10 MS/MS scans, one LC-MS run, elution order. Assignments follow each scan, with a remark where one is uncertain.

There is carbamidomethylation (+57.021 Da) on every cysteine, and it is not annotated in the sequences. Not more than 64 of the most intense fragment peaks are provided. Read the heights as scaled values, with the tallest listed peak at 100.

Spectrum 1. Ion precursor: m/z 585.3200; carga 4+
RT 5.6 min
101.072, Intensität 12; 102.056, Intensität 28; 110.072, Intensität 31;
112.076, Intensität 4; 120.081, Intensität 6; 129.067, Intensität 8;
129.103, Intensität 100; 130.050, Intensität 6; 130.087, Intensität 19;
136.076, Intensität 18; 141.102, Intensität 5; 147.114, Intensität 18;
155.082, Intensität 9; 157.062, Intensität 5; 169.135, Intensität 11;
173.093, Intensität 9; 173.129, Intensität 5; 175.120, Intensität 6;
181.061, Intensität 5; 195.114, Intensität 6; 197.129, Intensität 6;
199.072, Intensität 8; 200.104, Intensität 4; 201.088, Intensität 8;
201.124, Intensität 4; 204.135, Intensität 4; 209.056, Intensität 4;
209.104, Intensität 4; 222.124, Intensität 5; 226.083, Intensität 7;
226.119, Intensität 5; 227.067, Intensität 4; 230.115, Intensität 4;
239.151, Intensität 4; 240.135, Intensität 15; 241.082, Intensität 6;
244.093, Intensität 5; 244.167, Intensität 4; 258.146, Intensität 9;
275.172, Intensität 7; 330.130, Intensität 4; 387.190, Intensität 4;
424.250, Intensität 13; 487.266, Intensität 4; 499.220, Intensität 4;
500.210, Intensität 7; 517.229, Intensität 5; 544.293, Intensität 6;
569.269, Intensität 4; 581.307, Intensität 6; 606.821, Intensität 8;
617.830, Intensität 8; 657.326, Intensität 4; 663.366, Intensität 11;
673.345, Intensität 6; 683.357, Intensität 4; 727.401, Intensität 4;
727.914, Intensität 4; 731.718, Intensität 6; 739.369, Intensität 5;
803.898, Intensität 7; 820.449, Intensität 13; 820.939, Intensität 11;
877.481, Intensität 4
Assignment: KQAEEIGEKLHRTELATQEK
Confidence: strong
Elemental formula: C99H168N30O35 | Monoisotopic mass: 2337.2288 Da | Share of listed intensity explained: 51% | Source protein: Plectin (PLEC, Q15149) | Position in protein: 2545-2564 | Species: Homo sapiens
Explained peaks: {"immonium Q": 101.072, "immonium E": 102.056, "immonium H": 110.072, "b2-H2O++": 120.081, "y1-H2O+": 129.103, "y1-NH3+": 130.087, "y1+": 147.114, "b2-H2O+": 239.151, "b2-NH3+": 240.135, "y2-H2O+": 258.146, "internal-AEE": 330.130, "y3-NH3+": 387.190, "b5-NH3+": 569.269, "y10++": 606.821, "y11++": 663.366, "y12++": 727.401, "b7-NH3+": 739.369, "y14++": 820.449}

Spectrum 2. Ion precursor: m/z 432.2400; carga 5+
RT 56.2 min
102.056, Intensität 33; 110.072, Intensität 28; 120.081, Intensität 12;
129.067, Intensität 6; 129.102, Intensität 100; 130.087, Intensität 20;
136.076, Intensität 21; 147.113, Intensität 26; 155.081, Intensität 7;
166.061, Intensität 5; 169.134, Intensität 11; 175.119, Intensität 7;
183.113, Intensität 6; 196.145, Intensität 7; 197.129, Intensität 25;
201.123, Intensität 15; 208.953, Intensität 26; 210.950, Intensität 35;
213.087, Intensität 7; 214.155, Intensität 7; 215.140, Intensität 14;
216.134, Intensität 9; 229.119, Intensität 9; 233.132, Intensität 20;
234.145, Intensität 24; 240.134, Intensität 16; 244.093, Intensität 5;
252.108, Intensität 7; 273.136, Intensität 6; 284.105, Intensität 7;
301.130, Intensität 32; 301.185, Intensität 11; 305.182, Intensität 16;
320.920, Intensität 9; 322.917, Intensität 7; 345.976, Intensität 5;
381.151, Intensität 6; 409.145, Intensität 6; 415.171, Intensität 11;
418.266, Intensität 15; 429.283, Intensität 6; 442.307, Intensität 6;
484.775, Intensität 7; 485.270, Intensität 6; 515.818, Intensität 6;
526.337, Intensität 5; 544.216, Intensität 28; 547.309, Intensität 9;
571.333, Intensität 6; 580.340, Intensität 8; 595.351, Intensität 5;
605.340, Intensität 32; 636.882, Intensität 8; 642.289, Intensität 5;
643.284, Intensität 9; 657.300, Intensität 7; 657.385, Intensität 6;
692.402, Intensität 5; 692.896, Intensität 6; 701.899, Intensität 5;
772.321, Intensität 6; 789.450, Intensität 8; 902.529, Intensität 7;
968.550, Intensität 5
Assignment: LYHNEVEIEKLNKELASK
Confidence: strong
Elemental formula: C96H157N25O31 | Monoisotopic mass: 2156.1477 Da | Share of listed intensity explained: 50% | Source protein: Structural maintenance of chromosomes protein 1A (SMC1A, Q14683) | Position in protein: 228-245 | Species: Homo sapiens
Explained peaks: {"immonium E": 102.056, "immonium H": 110.072, "y1-H2O+": 129.102, "y1-NH3+": 130.087, "immonium Y": 136.076, "y1+": 147.113, "y4-NH3++": 201.123, "y2-H2O+": 216.134, "y2+": 234.145, "y3+": 305.182, "internal-HNE": 381.151, "internal-YHN": 415.171, "y4+": 418.266, "internal-EKLN": 485.270, "y9++": 515.818, "internal-YHNE": 544.216, "y5+": 547.309, "y10-H2O++": 571.333, "y10++": 580.340, "y11++": 636.882, "b5+": 657.300, "y12-H2O++": 692.402, "y7+": 789.450, "y8+": 902.529}

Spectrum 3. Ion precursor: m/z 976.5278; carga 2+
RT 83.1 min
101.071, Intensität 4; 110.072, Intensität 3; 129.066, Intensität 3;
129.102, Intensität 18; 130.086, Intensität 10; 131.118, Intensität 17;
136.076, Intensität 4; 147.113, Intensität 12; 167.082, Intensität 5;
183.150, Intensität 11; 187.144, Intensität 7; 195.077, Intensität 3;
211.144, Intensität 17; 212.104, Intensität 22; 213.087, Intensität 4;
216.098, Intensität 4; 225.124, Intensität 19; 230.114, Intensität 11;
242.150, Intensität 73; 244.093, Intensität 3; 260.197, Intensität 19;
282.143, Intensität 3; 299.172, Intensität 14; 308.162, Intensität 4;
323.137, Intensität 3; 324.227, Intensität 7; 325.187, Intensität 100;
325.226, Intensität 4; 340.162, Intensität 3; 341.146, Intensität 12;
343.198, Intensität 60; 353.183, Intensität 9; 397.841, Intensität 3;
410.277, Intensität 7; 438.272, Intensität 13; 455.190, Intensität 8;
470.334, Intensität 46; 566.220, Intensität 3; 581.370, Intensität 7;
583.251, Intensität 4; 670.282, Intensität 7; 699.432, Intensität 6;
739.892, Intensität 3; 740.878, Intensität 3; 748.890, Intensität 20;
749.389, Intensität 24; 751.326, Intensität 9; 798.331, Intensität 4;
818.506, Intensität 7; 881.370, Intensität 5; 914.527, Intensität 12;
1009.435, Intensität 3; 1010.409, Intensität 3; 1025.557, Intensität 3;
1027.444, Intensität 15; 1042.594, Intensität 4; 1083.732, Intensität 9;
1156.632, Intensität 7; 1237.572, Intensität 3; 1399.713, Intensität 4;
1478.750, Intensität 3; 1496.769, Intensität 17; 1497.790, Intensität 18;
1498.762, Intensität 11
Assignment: IQTLPN(deam)QNQSQTQPLLK
Confidence: moderate
Lower-ranked matches: IQTLPNQ(deam)NQSQTQPLLK - very weak
These differ only in where the modification sits.
Source protein: Cell division cycle and apoptosis regulator protein 1 (CCAR1, Q8IX12) | Position in protein: 205-221 | Species: Homo sapiens
Explained peaks (first sequence): {"immonium Q": 101.071, "y1-H2O+": 129.102, "y1-NH3+": 130.086, "y1+": 147.113, "internal-LP-CO": 183.150, "internal-LP": 211.144, "internal-QT-H2O": 212.104, "internal-PN(deam)": 213.087, "internal-QS": 216.098, "b2-NH3+": 225.124, "internal-QT": 230.114, "b2+": 242.150, "internal-N(deam)Q": 244.093, "y2+": 260.197, "internal-PLL": 324.227, "b3-H2O+": 325.187, "internal-PN(deam)Q": 341.146, "b3+": 343.198, "b4-H2O+": 438.272, "internal-PN(deam)QN": 455.190, "y4+": 470.334, "y5-NH3+": 581.370, "internal-PN(deam)QNQ": 583.251, "internal-PN(deam)QNQS": 670.282, "y13++": 748.890, "y13++ 13C": 749.389, "y8+": 914.527, "y9-NH3+": 1025.557, "y9+": 1042.594, "y10+": 1156.632, "y12+": 1399.713, "y13-H2O+": 1478.750, "y13+": 1496.769}

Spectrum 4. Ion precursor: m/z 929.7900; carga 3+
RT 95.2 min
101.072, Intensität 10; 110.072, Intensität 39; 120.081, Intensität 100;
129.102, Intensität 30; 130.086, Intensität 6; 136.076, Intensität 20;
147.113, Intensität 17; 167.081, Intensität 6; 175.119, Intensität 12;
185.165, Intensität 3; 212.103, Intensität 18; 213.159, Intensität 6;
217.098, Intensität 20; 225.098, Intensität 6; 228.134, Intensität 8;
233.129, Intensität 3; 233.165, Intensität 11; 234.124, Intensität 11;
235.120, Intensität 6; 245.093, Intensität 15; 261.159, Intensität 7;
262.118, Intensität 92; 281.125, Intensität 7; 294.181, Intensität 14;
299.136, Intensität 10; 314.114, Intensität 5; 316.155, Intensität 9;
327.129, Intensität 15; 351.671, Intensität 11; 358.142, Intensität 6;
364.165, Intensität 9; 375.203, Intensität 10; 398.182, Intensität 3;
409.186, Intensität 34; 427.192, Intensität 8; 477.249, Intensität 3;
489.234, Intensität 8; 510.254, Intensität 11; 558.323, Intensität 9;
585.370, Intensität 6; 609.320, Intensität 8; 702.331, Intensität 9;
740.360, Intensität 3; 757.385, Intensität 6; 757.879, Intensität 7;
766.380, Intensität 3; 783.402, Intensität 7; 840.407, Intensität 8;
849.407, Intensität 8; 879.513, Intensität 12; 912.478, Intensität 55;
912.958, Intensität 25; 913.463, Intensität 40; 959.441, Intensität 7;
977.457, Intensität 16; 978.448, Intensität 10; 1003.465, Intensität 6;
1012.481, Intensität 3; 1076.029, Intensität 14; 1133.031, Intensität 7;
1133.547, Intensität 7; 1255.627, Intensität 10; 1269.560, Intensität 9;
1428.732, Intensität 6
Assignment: FNFLNPNDPYHAYYRHKVSEFK with an M+1 precursor
Confidence: strong
Elemental formula: C132H180N34O34 | Monoisotopic mass: 2785.3401 Da | Share of listed intensity explained: 61% | Source protein: Splicing factor 3A subunit 1 (SF3A1, Q15459) | Position in protein: 81-102 | Species: Homo sapiens
Explained peaks: {"immonium H": 110.072, "immonium F": 120.081, "y1-H2O+": 129.102, "y1-NH3+": 130.086, "immonium Y": 136.076, "y1+": 147.113, "internal-NP": 212.103, "internal-LN": 228.134, "internal-FL-CO": 233.165, "a2+": 234.124, "b2-NH3+": 245.093, "internal-FL": 261.159, "b2+": 262.118, "y2+": 294.181, "internal-PND": 327.129, "internal-NFL": 375.203, "internal-PYH": 398.182, "b3+": 409.186, "y4+": 510.254, "y5+": 609.320, "y14++": 912.958, "y14++ 13C": 913.463, "y17++": 1076.029, "y18++": 1133.031}

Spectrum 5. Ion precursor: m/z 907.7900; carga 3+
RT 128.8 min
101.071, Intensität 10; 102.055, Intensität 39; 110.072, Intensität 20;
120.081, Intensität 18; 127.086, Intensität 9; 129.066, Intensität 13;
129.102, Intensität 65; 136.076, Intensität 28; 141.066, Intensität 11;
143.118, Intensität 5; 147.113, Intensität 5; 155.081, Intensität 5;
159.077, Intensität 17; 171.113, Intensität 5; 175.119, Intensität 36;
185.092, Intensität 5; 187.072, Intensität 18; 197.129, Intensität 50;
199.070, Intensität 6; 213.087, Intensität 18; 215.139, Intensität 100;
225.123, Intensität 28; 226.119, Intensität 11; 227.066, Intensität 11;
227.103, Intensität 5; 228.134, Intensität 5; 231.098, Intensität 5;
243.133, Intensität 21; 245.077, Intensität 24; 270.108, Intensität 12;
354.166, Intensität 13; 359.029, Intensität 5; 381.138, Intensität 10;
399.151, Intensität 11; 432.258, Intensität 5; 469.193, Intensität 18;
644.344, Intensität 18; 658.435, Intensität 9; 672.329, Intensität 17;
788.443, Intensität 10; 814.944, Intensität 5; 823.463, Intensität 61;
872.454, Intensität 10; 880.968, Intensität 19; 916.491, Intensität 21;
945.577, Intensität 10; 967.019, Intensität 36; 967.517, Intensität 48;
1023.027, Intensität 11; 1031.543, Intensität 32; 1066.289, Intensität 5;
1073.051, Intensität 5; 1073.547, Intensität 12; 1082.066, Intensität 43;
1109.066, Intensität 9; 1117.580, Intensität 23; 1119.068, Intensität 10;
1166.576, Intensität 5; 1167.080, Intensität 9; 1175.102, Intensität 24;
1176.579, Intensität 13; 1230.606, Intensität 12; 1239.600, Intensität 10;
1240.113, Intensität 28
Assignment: ELEDATETADAMNREVSSLKNKLR with an M+1 precursor
Confidence: strong
Elemental formula: C111H190N34O43S | Monoisotopic mass: 2719.3447 Da | Share of listed intensity explained: 65% | Source protein: Myosin-9 (MYH9, P35579) | Position in protein: 1899-1922 | Species: Homo sapiens
Explained peaks: {"a1+": 102.055, "internal-DA-CO": 159.077, "y1+": 175.119, "internal-DA": 187.072, "internal-TE-H2O": 213.087, "a2+": 215.139, "b2-H2O+": 225.123, "internal-ED-H2O": 227.066, "internal-TE": 231.098, "b2+": 243.133, "internal-ED": 245.077, "b3-H2O+": 354.166, "b4-H2O+": 469.193, "y5+": 658.435, "y14-NH3++": 814.944, "y14++": 823.463, "y15-NH3++": 872.454, "y15++": 880.968, "y16++": 916.491, "y8+": 945.577, "y17++": 967.019, "y17++ 13C": 967.517, "y18-NH3++": 1023.027, "y18++": 1031.543, "y19-H2O++": 1073.051, "y19-NH3++": 1073.547, "y19++": 1082.066, "y20-NH3++": 1109.066, "y20++": 1117.580, "y21-NH3++": 1166.576, "y21-NH3++ 13C": 1167.080, "y21++": 1175.102, "y22-H2O++": 1230.606, "y22++": 1239.600}

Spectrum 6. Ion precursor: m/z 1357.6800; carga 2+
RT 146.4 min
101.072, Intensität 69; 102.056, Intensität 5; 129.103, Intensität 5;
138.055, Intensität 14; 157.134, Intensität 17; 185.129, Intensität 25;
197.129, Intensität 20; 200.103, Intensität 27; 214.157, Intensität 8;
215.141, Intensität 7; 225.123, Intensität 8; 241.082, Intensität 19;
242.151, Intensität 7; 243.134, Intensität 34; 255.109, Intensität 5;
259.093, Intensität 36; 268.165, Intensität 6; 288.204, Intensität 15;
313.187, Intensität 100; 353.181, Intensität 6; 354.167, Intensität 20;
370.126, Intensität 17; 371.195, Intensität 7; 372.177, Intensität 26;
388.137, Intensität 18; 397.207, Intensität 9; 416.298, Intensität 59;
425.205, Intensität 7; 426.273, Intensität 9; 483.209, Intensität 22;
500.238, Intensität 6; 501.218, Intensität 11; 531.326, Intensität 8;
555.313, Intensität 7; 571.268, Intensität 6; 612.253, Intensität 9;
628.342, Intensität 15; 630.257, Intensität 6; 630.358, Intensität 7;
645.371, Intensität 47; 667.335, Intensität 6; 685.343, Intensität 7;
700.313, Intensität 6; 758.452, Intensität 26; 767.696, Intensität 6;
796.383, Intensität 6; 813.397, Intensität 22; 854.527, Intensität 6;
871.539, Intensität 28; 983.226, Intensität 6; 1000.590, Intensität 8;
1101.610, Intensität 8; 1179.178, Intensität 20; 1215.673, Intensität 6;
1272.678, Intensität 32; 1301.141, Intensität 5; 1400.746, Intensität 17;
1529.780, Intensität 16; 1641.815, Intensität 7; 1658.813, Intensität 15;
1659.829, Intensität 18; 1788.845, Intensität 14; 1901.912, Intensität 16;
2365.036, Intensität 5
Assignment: IAQLEEELEEEQGNTELINDRLK with an M+1 precursor
Confidence: strong
Elemental formula: C114H189N31O45 | Monoisotopic mass: 2712.3454 Da | Share of listed intensity explained: 79% | Source protein: Myosin-9 (MYH9, P35579) | Position in protein: 1731-1753 | Species: Homo sapiens
Explained peaks: {"immonium Q": 101.072, "immonium E": 102.056, "y1-H2O+": 129.103, "a2+": 157.134, "b2+": 185.129, "internal-AQ": 200.103, "internal-QL-CO": 214.157, "internal-LE-CO": 215.141, "internal-LE-H2O": 225.123, "internal-EE-H2O": 241.082, "internal-QL": 242.151, "internal-LE": 243.134, "internal-EE": 259.093, "b3+": 313.187, "internal-QLE-H2O": 353.181, "internal-LEE-H2O": 354.167, "internal-EEE-H2O": 370.126, "internal-QLE": 371.195, "internal-LEE": 372.177, "internal-EEE": 388.137, "y3+": 416.298, "b4+": 426.273, "internal-QLEE": 500.238, "internal-LEEE": 501.218, "y4+": 531.326, "b5+": 555.313, "y5-NH3+": 628.342, "y5+": 645.371, "b6-NH3+": 667.335, "y6+": 758.452, "b7-NH3+": 796.383, "b7+": 813.397, "y7+": 871.539, "y8+": 1000.590, "y9+": 1101.610, "y10+": 1215.673, "y11+": 1272.678, "y12+": 1400.746, "y13+": 1529.780, "y14-NH3+": 1641.815, "y14+": 1658.813, "y14+ 13C": 1659.829}

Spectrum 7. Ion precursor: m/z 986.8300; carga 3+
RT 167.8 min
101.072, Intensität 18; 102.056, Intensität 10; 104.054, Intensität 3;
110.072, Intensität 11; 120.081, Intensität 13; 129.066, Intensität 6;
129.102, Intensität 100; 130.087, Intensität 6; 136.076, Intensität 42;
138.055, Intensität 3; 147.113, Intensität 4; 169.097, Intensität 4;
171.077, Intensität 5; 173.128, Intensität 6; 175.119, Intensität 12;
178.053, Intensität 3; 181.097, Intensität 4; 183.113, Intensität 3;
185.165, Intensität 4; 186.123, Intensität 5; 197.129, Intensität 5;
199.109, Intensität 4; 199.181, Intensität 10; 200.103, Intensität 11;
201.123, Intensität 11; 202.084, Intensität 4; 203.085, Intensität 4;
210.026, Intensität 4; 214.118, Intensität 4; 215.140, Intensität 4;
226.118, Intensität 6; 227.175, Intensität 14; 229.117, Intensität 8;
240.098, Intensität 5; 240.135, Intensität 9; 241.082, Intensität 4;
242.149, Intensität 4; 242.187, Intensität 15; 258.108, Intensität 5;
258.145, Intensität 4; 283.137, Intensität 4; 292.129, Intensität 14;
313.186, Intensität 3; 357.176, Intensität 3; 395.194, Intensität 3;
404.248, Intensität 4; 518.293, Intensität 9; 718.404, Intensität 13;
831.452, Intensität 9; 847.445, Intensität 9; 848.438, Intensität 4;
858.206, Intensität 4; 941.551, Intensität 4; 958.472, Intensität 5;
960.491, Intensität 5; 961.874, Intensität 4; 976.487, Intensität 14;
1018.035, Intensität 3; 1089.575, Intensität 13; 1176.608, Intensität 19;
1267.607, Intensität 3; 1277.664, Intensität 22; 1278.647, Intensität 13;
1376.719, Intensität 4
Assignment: LKTSTSNVEQYQAMVTSLEESLNKEK with an M+1 precursor
Confidence: strong
Elemental formula: C125H209N33O47S | Monoisotopic mass: 2956.4699 Da | Share of listed intensity explained: 57% | Source protein: Nucleoprotein TPR (TPR, P12270) | Position in protein: 955-980 | Species: Homo sapiens
Explained peaks: {"immonium Q": 101.072, "immonium E": 102.056, "immonium M": 104.054, "y1-H2O+": 129.102, "y1-NH3+": 130.087, "immonium Y": 136.076, "y1+": 147.113, "b2+": 242.187, "y2-H2O+": 258.145, "internal-VEQ": 357.176, "y3+": 404.248, "y4+": 518.293, "y6+": 718.404, "b8+": 831.452, "y7+": 847.445, "y8-H2O+": 958.472, "b9+": 960.491, "y8+": 976.487, "y9+": 1089.575, "y10+": 1176.608, "y11+": 1277.664, "y12+": 1376.719}

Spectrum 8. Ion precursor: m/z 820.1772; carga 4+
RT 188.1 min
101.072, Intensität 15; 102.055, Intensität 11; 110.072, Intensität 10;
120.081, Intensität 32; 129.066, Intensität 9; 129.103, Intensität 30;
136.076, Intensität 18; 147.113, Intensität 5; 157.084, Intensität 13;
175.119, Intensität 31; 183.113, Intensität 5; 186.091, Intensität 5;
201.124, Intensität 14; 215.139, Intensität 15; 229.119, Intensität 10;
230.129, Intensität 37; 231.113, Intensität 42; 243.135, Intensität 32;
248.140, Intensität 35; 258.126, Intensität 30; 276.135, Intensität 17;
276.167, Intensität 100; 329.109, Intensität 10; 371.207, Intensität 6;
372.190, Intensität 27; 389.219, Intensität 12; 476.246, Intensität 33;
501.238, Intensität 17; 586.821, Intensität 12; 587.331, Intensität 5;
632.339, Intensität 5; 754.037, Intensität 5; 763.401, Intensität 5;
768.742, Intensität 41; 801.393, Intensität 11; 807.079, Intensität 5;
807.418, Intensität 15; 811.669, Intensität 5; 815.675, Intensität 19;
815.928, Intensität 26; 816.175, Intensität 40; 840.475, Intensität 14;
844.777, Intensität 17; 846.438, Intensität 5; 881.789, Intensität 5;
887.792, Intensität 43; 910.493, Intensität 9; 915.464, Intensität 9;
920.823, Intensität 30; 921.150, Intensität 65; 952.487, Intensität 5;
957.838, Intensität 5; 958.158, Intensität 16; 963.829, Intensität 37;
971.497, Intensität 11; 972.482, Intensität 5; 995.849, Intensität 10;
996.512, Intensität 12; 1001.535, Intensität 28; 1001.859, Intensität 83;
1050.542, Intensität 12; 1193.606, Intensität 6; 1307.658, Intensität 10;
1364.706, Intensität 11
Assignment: QFLEVELDQAREKYVQELAAVRADAETR
Confidence: very strong
Elemental formula: C142H229N41O48 | Monoisotopic mass: 3276.6739 Da | Share of listed intensity explained: 66% | Source protein: Nuclear mitotic apparatus protein 1 (NUMA1, Q14980) | Position in protein: 1463-1490 | Species: Homo sapiens
Explained peaks: {"a1+": 101.072, "immonium E": 102.055, "immonium F": 120.081, "immonium Y": 136.076, "y1+": 175.119, "internal-EV-CO": 201.124, "internal-LE-CO": 215.139, "internal-EV": 229.119, "internal-LE": 243.135, "a2+": 248.140, "b2-H2O+": 258.126, "b2+": 276.135, "y2+": 276.167, "b3-H2O+": 371.207, "b3-NH3+": 372.190, "b3+": 389.219, "y4+": 476.246, "b4-NH3+": 501.238, "y11++": 586.821, "y20+++": 768.742, "y7-NH3+": 801.393, "y21+++": 807.079, "parent-H2O++++": 815.675, "parent-NH3++++": 815.928, "parent-NH3++++ 13C": 816.175, "y22+++": 844.777, "y15++": 846.438, "y23+++": 887.792, "y16++": 910.493, "y24+++": 920.823, "y24+++ 13C": 921.150, "y25+++": 963.829, "y9-NH3+": 971.497, "y27+++": 1050.542}

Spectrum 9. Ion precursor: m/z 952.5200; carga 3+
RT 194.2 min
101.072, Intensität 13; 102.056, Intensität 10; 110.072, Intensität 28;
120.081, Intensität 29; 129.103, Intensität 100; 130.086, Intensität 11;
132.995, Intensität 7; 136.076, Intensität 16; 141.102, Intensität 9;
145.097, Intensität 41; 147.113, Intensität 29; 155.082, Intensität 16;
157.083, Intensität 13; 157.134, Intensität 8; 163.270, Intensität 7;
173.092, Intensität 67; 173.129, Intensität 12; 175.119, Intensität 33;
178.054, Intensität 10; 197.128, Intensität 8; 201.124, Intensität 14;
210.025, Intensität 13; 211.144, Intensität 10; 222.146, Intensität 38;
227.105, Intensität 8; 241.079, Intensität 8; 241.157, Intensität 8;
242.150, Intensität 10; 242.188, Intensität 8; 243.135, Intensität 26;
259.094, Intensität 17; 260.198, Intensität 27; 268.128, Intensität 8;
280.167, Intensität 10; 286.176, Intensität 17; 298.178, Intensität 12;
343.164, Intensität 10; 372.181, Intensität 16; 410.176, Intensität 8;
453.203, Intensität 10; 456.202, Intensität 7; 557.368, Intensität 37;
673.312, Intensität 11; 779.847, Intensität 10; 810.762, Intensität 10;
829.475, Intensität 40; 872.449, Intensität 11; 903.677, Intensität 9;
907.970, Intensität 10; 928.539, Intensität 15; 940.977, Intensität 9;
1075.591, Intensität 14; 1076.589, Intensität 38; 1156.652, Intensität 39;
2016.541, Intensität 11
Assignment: TALEEEIKSKVDQVQDIVTGNPTVIK with an M+1 precursor
Confidence: strong
Elemental formula: C124H212N32O44 | Monoisotopic mass: 2853.5335 Da | Share of listed intensity explained: 54% | Source protein: Ras GTPase-activating-like protein IQGAP2 (IQGAP2, Q13576) | Position in protein: 941-966 | Species: Homo sapiens
Explained peaks: {"immonium Q": 101.072, "immonium E": 102.056, "y1-H2O+": 129.103, "y1-NH3+": 130.086, "a2+": 145.097, "y1+": 147.113, "b2-H2O+": 155.082, "b2+": 173.092, "y4-NH3++": 222.146, "y2-H2O+": 242.188, "y2+": 260.198, "internal-PTV-H2O": 280.167, "b3+": 286.176, "internal-PTV": 298.178, "internal-VDQ": 343.164, "y5+": 557.368, "b6+": 673.312, "y8+": 829.475, "y9+": 928.539, "y11+": 1156.652}

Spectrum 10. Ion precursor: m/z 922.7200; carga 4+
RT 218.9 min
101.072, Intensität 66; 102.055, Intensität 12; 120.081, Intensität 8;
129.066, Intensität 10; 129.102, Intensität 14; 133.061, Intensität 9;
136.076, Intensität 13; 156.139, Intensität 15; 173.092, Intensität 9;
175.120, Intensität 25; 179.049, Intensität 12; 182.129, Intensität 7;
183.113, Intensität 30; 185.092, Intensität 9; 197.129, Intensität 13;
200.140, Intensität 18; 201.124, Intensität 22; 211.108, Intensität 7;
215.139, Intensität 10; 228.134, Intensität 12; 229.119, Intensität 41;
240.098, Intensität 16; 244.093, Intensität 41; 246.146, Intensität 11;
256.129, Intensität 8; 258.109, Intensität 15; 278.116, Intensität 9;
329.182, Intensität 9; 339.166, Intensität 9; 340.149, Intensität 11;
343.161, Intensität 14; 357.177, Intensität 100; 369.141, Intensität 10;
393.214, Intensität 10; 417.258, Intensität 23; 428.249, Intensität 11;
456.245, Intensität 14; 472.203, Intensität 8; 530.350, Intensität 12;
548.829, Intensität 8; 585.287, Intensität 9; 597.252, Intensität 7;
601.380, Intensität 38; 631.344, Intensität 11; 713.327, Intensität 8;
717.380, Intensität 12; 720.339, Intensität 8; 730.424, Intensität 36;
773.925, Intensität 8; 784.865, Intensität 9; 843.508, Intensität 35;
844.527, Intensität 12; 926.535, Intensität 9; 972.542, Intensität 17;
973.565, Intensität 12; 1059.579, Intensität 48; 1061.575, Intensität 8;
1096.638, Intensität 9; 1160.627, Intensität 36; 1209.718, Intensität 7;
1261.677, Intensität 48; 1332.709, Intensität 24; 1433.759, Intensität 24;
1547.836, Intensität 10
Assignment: LDQVEQELN(deam)ELRETEGGTVLTATTSELEAINKR
Confidence: moderate
Lower-ranked matches: LDQVEQ(deam)ELNELRETEGGTVLTATTSELEAINKR - very weak; LDQVEQELNELRETEGGTVLTATTSELEAINKR with an M+1 precursor - very weak
Source protein: Structural maintenance of chromosomes protein 3 (SMC3, Q9UQE7) | Position in protein: 840-872 | Species: Homo sapiens
Explained peaks (first sequence): {"immonium Q": 101.072, "immonium E": 102.055, "internal-TA": 173.092, "y1+": 175.120, "internal-LT-H2O": 197.129, "internal-QV-CO": 200.140, "a2+": 201.124, "b2-H2O+": 211.108, "internal-LT": 215.139, "internal-QV": 228.134, "b2+": 229.119, "internal-EQ-H2O": 240.098, "internal-DQ": 244.093, "internal-EQ": 258.109, "a3+": 329.182, "b3-H2O+": 339.166, "b3-NH3+": 340.149, "internal-DQV": 343.161, "b3+": 357.177, "y3+": 417.258, "a4+": 428.249, "b4+": 456.245, "internal-DQVE": 472.203, "y4+": 530.350, "b5+": 585.287, "y5+": 601.380, "y11++": 631.344, "y13++": 717.380, "y6+": 730.424, "y14++": 773.925, "y7+": 843.508, "y8+": 972.542, "y9+": 1059.579, "y10+": 1160.627, "y11+": 1261.677, "y12+": 1332.709, "y13+": 1433.759}

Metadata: Source species: Homo sapiens. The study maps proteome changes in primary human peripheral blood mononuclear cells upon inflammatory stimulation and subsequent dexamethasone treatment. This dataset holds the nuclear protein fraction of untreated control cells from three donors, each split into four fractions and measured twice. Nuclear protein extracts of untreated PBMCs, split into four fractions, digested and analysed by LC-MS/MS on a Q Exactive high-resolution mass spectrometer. Recorded for this sample: material: peripheral blood mononuclear cells; treatment: untreated control; extract: nuclear proteins; method: Q Exactive LC-MS/MS. The digesting enzyme was trypsin. Dissociation method: HCD.